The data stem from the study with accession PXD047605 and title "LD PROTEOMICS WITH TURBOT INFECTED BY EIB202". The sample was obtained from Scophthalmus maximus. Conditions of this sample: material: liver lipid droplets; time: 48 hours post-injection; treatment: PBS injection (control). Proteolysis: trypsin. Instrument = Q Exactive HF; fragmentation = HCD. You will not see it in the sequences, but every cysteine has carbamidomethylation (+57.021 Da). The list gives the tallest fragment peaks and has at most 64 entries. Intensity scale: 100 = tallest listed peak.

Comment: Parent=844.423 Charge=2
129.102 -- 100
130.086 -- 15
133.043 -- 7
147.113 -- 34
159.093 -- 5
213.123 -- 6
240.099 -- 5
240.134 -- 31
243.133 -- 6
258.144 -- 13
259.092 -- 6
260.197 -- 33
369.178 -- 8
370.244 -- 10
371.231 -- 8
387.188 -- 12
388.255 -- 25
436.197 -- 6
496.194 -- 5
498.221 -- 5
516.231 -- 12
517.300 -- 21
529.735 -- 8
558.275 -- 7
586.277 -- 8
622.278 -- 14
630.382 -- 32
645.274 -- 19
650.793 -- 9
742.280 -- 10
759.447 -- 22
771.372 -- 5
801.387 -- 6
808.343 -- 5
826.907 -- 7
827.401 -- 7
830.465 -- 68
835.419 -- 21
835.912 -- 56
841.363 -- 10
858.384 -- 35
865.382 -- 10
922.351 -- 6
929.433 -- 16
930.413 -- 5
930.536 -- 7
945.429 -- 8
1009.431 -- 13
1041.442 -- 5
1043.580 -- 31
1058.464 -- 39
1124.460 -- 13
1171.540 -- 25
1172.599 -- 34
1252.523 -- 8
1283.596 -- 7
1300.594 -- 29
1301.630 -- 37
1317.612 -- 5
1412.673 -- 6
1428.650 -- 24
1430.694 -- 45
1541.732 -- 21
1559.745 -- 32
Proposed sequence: KEEEENVAELEQLK (99%)
PTMs: none
Calculated monoisotopic mass: 1686.8312 Da
Bond coverage: 11 of 13
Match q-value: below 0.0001
Stretches of unproven order: N6-V7, A8-E9
Fragment assignments:
129.102  y1-H2O+
130.086  y1-NH3+
147.113  y1+
240.134  b2-H2O+
243.133  internal EL
258.144  b2+
259.092  internal EE
260.197  y2+
369.178  b3-H2O+
370.244  y3-H2O+
371.231  y3-NH3+
387.188  b3+
388.255  y3+
498.221  b4-H2O+
516.231  b4+
517.300  y4+
529.735  b9++
586.277  b10++
630.382  y5+
645.274  b5+
650.793  b11++
771.372  b13++
830.465  y7+
835.419  precursor-H2O++
835.912  precursor-NH3++
841.363  b7-NH3+
858.384  b7+
1041.442  b9-NH3+
1043.580  y9+
1058.464  b9+
1171.540  b10+
1300.594  b11+
1428.650  b12+
1430.694  y12+
1541.732  b13+
1559.745  y13+
Likely interfering peptide: DNDKYDGNCAQQDGSGWWM[+15.9949]NR, 3+, precursor 845.00. Ions: y3+ 436.197, y4+ 622.278, y6+ 865.382, b8+ 922.351, y8+ 1009.431, y9+ 1124.460, y10+ 1252.523